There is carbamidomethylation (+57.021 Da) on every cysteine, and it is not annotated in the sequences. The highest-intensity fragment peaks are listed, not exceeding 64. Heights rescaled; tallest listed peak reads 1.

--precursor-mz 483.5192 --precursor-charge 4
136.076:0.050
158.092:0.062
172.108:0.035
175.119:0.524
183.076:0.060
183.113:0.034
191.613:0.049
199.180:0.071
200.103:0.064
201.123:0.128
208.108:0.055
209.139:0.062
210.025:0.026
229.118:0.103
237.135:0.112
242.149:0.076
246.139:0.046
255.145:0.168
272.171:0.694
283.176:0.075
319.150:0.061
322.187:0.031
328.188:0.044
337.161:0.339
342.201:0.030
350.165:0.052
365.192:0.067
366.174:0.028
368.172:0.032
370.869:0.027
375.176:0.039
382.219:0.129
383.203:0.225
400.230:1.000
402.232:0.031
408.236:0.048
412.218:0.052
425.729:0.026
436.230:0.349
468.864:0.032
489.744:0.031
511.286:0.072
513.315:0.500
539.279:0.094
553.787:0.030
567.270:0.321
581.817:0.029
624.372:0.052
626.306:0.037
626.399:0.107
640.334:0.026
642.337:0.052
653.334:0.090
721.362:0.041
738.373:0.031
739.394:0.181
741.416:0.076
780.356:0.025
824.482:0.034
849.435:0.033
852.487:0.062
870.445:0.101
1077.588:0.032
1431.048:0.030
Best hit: AQHVMPGKEVLDLIQPR (prob. 0.99)
PTMs: none
Monoisotopic mass: 1930.0459 Da
Intensity explained: 81%
Backbone bonds with an ion: 12 of 16
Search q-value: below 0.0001
Source protein: Peptidyl-prolyl cis-trans isomerase (LtaPh_2214200, A0A640KGD5)
Location: 212-228
Observed mass: 1930.048 Da
Identified fragments: 175.119: y(1) +R | 272.171: y(2) +P | 400.230: y(3) +Q | 513.315: y(4) +I | 626.399: y(5) +L | 200.103: b(2) +AQ | 337.161: b(3) +H | 436.230: b(4) +V | 567.270: b(5) +M | 849.435: b(8) +PGK | 489.744: b(9)(2+) +E | 539.279: b(10)(2+) +V | 653.334: b(12)(2+) +LD | 511.286: b(14)(3+) +LI | 158.092: y(1)-NH3 | 255.145: y(2)-NH3 | 382.219: y(3)-H2O | 383.203: y(3)-NH3 | 183.076: b(2)-NH3 | 319.150: b(3)-H2O | 172.108: a(2) | 408.236: a(4) | 201.123: internal-EV-CO | 209.139: internal-HV-CO | 229.118: internal-EV | 237.135: internal-HV | 242.149: internal-IQ | 283.176: internal-PGK | 328.188: internal-VLD | 342.201: internal-EVL | 365.192: internal-QHV | 368.172: internal-HVM | 412.218: internal-PGKE | 624.372: internal-PGKEVL

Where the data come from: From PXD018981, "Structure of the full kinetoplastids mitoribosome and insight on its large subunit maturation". The study covers Leishmania tarentolae and Trypanosoma cruzi cruzi. Proteins were subjected to digestion with trypsin. Note that the data were acquired on Q Exactive with HCD fragmentation.